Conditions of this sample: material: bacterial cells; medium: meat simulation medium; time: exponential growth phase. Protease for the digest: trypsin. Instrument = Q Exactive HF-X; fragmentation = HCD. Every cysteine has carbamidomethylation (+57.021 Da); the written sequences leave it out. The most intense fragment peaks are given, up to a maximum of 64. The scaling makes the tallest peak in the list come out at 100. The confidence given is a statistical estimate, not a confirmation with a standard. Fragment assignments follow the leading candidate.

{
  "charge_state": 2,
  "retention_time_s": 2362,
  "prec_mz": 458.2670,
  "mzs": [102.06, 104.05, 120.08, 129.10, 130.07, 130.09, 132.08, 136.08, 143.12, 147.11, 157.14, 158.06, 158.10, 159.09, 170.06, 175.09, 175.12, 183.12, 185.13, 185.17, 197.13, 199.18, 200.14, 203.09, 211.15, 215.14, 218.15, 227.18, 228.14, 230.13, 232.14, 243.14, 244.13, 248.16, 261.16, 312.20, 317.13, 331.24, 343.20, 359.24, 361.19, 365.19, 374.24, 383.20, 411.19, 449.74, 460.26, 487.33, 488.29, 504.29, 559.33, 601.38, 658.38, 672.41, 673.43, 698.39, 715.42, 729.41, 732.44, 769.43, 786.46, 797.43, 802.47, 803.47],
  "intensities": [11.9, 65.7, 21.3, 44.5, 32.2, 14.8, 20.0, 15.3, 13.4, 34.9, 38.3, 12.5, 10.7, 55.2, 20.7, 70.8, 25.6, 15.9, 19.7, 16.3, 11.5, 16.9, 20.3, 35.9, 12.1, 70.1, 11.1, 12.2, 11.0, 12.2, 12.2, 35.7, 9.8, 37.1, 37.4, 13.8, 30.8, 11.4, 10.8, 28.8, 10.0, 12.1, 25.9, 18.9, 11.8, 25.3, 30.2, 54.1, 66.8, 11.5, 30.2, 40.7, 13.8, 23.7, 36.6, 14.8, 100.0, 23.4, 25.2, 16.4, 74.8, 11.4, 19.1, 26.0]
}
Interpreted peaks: a1 = 102.06 | y1-H2O = 129.10 | y1-NH3 = 130.09 | y1 = 147.11 | y2-NH3 = 244.13 | y2 = 261.16 | y3 = 374.24 | b4-H2O = 411.19 | y4 = 487.33
Top candidate: EDAILLNK (confident, 99%)
Modified residues: none
Source protein: GNAT family N-acetyltransferase (RAK27_03640, A0AAW9K2R7)
Taxon: Carnobacterium maltaromaticum
Order not fixed by the main ion series: E1-I4
Probable co-eluting peptide: MANIELAR [z=2] - y1 = 175.12 | b2 = 203.09 | b3 = 317.13 | y3 = 359.24 | y4 = 488.29 | y5 = 601.38 | y6 = 715.42 | y7 = 786.46